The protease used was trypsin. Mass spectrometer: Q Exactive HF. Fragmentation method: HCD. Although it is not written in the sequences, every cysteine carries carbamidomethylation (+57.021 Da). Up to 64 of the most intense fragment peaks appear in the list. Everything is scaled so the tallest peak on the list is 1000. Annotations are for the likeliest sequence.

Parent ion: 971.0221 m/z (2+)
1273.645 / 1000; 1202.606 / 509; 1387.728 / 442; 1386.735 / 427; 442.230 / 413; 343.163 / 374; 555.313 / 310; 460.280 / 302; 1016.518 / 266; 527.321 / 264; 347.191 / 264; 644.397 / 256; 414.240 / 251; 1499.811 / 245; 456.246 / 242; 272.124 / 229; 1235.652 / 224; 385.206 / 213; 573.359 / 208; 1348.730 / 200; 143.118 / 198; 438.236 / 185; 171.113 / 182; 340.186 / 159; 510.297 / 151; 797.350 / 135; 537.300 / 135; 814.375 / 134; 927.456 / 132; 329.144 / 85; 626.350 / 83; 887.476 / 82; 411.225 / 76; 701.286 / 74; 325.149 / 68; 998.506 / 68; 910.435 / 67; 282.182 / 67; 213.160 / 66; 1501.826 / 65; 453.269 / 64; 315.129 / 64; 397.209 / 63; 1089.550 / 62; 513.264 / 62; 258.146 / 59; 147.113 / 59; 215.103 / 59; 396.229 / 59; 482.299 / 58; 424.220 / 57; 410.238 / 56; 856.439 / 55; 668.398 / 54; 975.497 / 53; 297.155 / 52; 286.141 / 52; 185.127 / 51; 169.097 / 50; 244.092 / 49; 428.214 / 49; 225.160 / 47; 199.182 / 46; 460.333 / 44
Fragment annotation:
147.113	y1 +K
347.191	y3 +AE
460.280	y4 +L
573.359	y5 +L
644.397	y6 +A
887.476	y8 +NE
1016.518	y9 +E
1202.606	y10 +W
1273.645	y11 +A
1386.735	y12 +I
1499.811	y13 +L
171.113	b2 +GI
343.163	b4 +GD
442.230	b5 +V
555.313	b6 +L
668.398	b7 +I
258.146	y2-H2O
998.506	y9-H2O
325.149	b4-H2O
424.220	b5-H2O
537.300	b6-H2O
143.118	a2
527.321	a6
185.127	int(IA)
213.160	int(VL)
215.103	int(DV)
244.092	int(EN)
272.124	int(GDV)
286.141	int(IGD)
315.129	int(NEA)
385.206	int(IGDV)
428.214	int(NEAL)
1387.728	y12 isotope
Top hit: GIGDVLIAWENEALLAEK - 0.99
Modifications: none
Theoretical neutral mass: 1940.0255 Da
Matched intensity: 70%
Bond coverage: 13 of 17
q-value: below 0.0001
Neutral mass: 1940.030 Da